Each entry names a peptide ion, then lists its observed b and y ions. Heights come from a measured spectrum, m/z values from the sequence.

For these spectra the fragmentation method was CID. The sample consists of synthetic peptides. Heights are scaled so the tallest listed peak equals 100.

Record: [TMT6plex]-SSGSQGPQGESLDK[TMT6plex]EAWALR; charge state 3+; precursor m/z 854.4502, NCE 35
BEGIN PEAKS
288.203/2% [y2]
317.202/4% [b1]
359.240/4% [y3]
404.234/4% [b2]
461.256/5% [b3]
545.319/8% [y4]
548.288/8% [b4]
551.832/100% [y7++]
609.346/6% [y8++]
616.357/31% [y5]
665.888/5% [y9++]
676.346/23% [b5]
709.404/28% [y10++]
733.368/23% [b6]
745.399/7% [y6]
773.925/4% [y11++]
802.436/17% [y12++]
830.421/2% [b7]
908.976/10% [b14++]
914.991/17% [y14++]
943.502/28% [y15++]
958.479/13% [b8]
973.497/48% [b15++]
1007.531/4% [y16++]
1009.016/30% [b16++]
1015.501/4% [b9]
1051.047/8% [y17++]
1079.558/16% [y18++]
1102.055/14% [b17++]
1102.657/26% [y7]
1123.074/24% [y19++]
1137.574/22% [b18++]
1144.543/19% [b10]
1194.116/49% [b19++]
1217.684/8% [y8]
1231.575/4% [b11]
1330.768/3% [y9]
1344.659/2% [b12]
1417.800/6% [y10]
1459.686/44% [b13]
1546.843/1% [y11]
1603.864/4% [y12]
END PEAKS

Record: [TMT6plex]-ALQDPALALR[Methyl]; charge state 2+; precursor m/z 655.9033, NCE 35
BEGIN PEAKS
189.135/9% [y1]
301.207/66% [b1]
302.219/3% [y2]
373.256/4% [y3]
385.232/1% [y7++]
414.291/64% [b2]
486.340/4% [y4]
542.350/100% [b3]
557.377/3% [y5]
657.377/6% [b4]
754.430/2% [b5]
769.457/20% [y7]
825.467/44% [b6]
897.515/29% [y8]
938.551/20% [b7]
1009.588/37% [b8]
1010.599/40% [y9]
1122.672/41% [b9]
END PEAKS

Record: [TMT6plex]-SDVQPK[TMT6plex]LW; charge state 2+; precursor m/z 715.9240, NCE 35
BEGIN PEAKS
317.202/7% [b1]
318.181/1% [y2]
386.750/3% [y4++]
432.229/72% [b2]
531.298/22% [b3]
557.827/43% [y7++]
613.879/100% [b7++]
659.356/56% [b4]
675.439/4% [y3]
756.409/2% [b5]
772.492/70% [y4]
900.550/11% [y5]
999.619/42% [y6]
1114.646/8% [y7]
END PEAKS

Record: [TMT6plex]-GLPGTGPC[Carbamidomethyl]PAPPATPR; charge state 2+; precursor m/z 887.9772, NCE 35
BEGIN PEAKS
272.172/2% [y2]
287.192/17% [b1]
373.219/4% [y3]
400.276/38% [b2]
497.328/1% [b3]
541.309/4% [y5]
554.350/5% [b4]
560.782/2% [y11++]
611.306/4% [y12++]
638.362/39% [y6]
639.817/9% [y13++]
655.398/10% [b5]
688.343/21% [y14++]
709.399/3% [y7]
712.419/10% [b6]
744.885/4% [y15++]
806.452/25% [y8]
966.483/3% [y9]
969.503/13% [b8]
1063.535/18% [y10]
1066.555/1% [b9]
1120.557/23% [y11]
1137.592/41% [b10]
1221.604/7% [y12]
1234.645/2% [b11]
1278.626/6% [y13]
1331.698/7% [b12]
1375.679/100% [y14]
1402.735/3% [b13]
1488.763/3% [y15]
1503.783/4% [b14]
1600.835/2% [b15]
END PEAKS

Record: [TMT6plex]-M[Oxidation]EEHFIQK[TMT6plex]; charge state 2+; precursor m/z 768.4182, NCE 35
BEGIN PEAKS
376.276/50% [y1]
504.334/100% [y2]
617.418/50% [y3]
901.546/100% [y5]
END PEAKS

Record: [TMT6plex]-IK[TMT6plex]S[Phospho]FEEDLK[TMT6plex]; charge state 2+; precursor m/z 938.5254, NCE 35
BEGIN PEAKS
343.254/7% [b1]
376.276/21% [y1]
489.360/100% [y2]
505.274/1% [y6++]
604.387/16% [y3]
636.836/1% [b6++]
694.349/2% [b7++]
700.512/21% [b2]
733.429/15% [y4]
750.891/9% [b8++]
767.402/4% [y8++]
862.472/8% [y5]
867.510/3% [b3]
1009.540/23% [y6]
1143.622/10% [b5]
1176.539/6% [y7]
1272.664/8% [b6]
1387.691/46% [b7]
1500.775/8% [b8]
END PEAKS

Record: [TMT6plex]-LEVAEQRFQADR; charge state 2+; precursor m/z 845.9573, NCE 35
BEGIN PEAKS
343.254/4% [b1]
361.183/2% [y3]
472.297/16% [b2]
489.242/2% [y4]
528.306/1% [b7++]
571.365/7% [b3]
601.840/2% [b8++]
610.313/9% [y10++]
636.310/6% [y5]
642.402/8% [b4]
665.869/7% [b9++]
674.834/3% [y11++]
701.388/5% [b10++]
758.901/100% [b11++]
771.445/37% [b5]
792.411/99% [y6]
899.504/3% [b6]
920.470/9% [y7]
1055.605/5% [b7]
1202.673/5% [b8]
1219.618/3% [y10]
1330.732/3% [b9]
1348.660/1% [y11]
1401.769/1% [b10]
1516.796/92% [b11]
END PEAKS